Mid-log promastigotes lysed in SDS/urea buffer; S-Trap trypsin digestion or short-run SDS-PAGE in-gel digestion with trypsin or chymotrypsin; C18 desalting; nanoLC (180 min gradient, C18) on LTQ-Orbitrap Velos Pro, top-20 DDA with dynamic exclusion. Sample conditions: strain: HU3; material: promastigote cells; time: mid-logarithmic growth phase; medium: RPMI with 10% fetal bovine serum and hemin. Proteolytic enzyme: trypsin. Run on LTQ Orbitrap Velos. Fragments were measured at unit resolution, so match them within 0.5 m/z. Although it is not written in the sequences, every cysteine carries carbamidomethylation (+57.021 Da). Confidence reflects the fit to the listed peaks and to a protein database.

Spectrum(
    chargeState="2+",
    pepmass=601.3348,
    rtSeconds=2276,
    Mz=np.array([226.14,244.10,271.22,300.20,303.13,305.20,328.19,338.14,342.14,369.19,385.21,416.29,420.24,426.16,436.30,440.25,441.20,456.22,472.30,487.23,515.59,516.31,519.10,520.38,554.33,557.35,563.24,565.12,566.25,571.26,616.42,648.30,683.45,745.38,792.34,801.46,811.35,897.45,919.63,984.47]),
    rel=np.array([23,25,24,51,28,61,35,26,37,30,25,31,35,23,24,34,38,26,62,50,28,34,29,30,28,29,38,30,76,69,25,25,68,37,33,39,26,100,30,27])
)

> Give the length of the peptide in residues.
Peptide length = 11 residues.

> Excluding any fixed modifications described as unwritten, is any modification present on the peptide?
No modifications to list.

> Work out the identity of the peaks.
305.20 = y3; 342.14 = b3; 420.24 = y4; 441.20 = b4; 554.33 = b5; 648.30 = y6; 683.45 = b6; 897.45 = b8

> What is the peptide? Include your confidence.
RGQVLEVDGTK
Confidence: 0.99